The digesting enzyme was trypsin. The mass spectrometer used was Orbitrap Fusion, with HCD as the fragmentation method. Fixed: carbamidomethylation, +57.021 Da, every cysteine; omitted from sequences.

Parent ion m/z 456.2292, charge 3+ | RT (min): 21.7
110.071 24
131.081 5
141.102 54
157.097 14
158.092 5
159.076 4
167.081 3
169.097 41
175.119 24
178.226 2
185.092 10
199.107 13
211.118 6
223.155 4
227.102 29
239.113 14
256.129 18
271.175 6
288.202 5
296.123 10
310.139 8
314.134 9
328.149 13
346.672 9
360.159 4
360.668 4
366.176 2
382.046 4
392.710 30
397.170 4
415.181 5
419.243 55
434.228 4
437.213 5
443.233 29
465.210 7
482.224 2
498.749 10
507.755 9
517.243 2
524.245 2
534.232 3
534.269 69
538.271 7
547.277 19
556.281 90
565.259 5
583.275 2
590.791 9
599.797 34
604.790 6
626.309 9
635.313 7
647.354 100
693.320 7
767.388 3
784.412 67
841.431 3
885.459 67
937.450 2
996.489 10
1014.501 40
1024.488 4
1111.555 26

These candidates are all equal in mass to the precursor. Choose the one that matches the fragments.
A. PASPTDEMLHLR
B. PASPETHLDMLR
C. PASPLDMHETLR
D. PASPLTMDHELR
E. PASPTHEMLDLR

Answer: B

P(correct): 99%
Ion assignments:
110.071: Imm-H
131.081: AS-CO internal
141.102: a2
157.097: SP-CO internal
158.092: y1-NH3
159.076: AS internal
167.081: SP-H2O internal
169.097: b2
175.119: y1
185.092: SP internal
199.107: PE-CO internal
211.118: TH-CO internal
227.102: PE internal
239.113: TH internal
256.129: b3
271.175: y2-NH3
288.202: y2
296.123: SPE-H2O internal
310.139: PET-H2O internal
314.134: SPE internal
328.149: PET internal
360.159: LDM internal
360.668: b7 2+
366.176: HLD internal
392.710: y6 2+
415.181: SPET internal
419.243: y3
434.228: y7-H2O 2+
443.233: y7 2+
465.210: PETH internal
482.224: b5
498.749: y8-H2O 2+
507.755: y8 2+
517.243: y4-NH3
534.269: y4
547.277: y9-H2O 2+
556.281: y9 2+
565.259: b6-H2O
583.275: b6
590.791: y10-H2O 2+
599.797: y10 2+
626.309: y11-H2O 2+
635.313: y11 2+
647.354: y5
693.320: PETHLD internal
767.388: y6-NH3
784.412: y6
885.459: y7
996.489: y8-H2O
1014.501: y8
1111.555: y9